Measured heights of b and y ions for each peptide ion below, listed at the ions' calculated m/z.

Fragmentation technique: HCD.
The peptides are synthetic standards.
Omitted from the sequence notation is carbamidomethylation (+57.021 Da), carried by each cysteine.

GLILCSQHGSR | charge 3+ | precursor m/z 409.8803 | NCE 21
171.113:130 (b_2);
284.197:80 (b_3);
319.172:40 (y_3);
336.165:40 (y_6²⁺);
416.180:550 (y_7²⁺);
456.231:50 (y_4);
472.722:1000 (y_8²⁺);
529.264:880 (y_9²⁺);
584.290:20 (y_5);
671.322:90 (y_6);
831.353:80 (y_7)

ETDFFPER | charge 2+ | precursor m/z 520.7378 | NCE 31
175.119:190 (y_1);
231.098:40 (b_2);
274.645:10 (y_4²⁺);
304.162:30 (y_2);
346.124:40 (b_3);
401.214:1000 (y_3);
548.283:560 (y_4);
695.351:280 (y_5);
810.378:340 (y_6);
911.426:30 (y_7)

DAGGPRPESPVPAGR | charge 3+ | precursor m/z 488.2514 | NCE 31
175.119:40 (y_1);
187.071:180 (b_2);
200.619:170 (y_4²⁺);
232.140:20 (y_2);
244.093:40 (b_3);
298.679:20 (y_6²⁺);
301.114:40 (b_4);
303.178:60 (y_3);
400.230:980 (y_4);
434.201:30 (b_9²⁺);
482.728:50 (b_10²⁺);
499.299:40 (y_5);
554.268:20 (b_6);
581.820:170 (y_11²⁺);
596.352:90 (y_6);
610.331:120 (y_12²⁺);
638.841:1000 (y_13²⁺);
674.360:20 (y_14²⁺);
683.383:40 (y_7);
780.363:50 (b_8);
867.396:290 (b_9);
909.479:50 (y_9);
1063.517:50 (b_11)

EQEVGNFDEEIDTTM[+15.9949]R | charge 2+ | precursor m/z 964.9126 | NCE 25
175.119:30 (y_1);
258.108:270 (b_2);
322.154:50 (y_2);
387.151:460 (b_3);
423.202:260 (y_3);
486.219:210 (b_4);
524.250:340 (y_4);
639.277:1000 (y_5);
657.284:110 (b_6);
722.306:50 (y_12²⁺);
752.361:440 (y_6);
771.841:270 (y_13²⁺);
804.352:120 (b_7);
836.362:270 (y_14²⁺);
881.403:330 (y_7);
900.391:30 (y_15²⁺);
919.379:40 (b_8);
1010.446:270 (y_8);
1125.473:700 (y_9);
1272.541:510 (y_10);
1290.548:100 (b_11);
1386.584:140 (y_11);
1443.606:790 (y_12);
1542.674:190 (y_13)

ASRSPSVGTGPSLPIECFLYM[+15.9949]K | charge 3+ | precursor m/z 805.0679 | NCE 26
147.113:60 (y_1);
159.076:10 (b_2);
294.148:70 (y_2);
402.210:30 (b_4);
422.220:20 (b_9²⁺);
450.730:50 (b_10²⁺);
457.212:110 (y_3);
499.262:50 (b_5);
542.773:150 (b_12²⁺);
570.296:50 (y_4);
586.294:50 (b_6);
599.315:100 (b_13²⁺);
608.791:530 (y_9²⁺);
647.841:40 (b_14²⁺);
665.333:70 (y_10²⁺);
685.363:190 (b_7);
704.383:20 (b_15²⁺);
717.364:40 (y_5);
742.384:110 (b_8);
757.375:130 (y_12²⁺);
785.886:50 (y_13²⁺);
843.432:230 (b_9);
877.395:110 (y_6);
900.453:320 (b_10);
1006.437:170 (y_7);
1084.538:140 (b_12);
1119.521:70 (y_8);
1197.622:330 (b_13);
1216.574:1000 (y_9);
1329.658:30 (y_10);
1416.690:20 (y_11);
1513.743:30 (y_12)

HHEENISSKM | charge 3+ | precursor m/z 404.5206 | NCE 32
138.066:40 (b_2²⁺);
150.058:160 (y_1);
202.587:80 (b_3²⁺);
267.109:320 (b_4²⁺);
275.125:1000 (b_2);
278.153:390 (y_2);
324.130:210 (b_5²⁺);
365.185:210 (y_3);
404.168:230 (b_3);
452.217:550 (y_4);
533.210:240 (b_4);
565.301:60 (y_5);
647.253:560 (b_5)